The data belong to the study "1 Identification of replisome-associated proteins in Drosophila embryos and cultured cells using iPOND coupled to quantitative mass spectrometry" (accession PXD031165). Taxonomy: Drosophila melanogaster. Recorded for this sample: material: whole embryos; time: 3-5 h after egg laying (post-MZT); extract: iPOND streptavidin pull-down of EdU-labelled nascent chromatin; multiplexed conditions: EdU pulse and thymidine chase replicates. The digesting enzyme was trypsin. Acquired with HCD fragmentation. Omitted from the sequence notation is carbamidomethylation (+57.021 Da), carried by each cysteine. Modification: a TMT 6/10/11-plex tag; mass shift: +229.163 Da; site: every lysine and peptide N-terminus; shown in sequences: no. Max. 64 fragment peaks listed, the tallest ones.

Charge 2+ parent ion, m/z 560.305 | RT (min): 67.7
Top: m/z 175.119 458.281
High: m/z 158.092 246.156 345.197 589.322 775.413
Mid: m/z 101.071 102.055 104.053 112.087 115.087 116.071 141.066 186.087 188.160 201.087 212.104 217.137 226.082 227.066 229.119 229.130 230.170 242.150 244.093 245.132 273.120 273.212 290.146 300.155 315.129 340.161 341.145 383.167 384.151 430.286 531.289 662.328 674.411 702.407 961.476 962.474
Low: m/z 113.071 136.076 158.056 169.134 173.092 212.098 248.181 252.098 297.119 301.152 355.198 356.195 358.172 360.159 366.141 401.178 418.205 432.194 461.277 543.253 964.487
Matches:
- DLMIQDR (prob. 99%)
Mods: only the fixed ones
Matched intensity: 62%
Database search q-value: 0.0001
Observed mass: 1118.595 Da
Fragment assignments:
101.071: immonium Q
104.053: immonium M
112.087: immonium R-NH3
158.092: y1-NH3
175.119: y1
217.137: internal LM-CO
230.170: cleaved tag
242.150: internal IQ
244.093: internal QD
245.132: internal LM
273.120: y2-NH3
290.146: y2
345.197: b1
401.178: y3-NH3
418.205: y3
430.286: a2
458.281: b2
531.289: y4
589.322: b3
662.328: y5
674.411: a4
702.407: b4
775.413: y6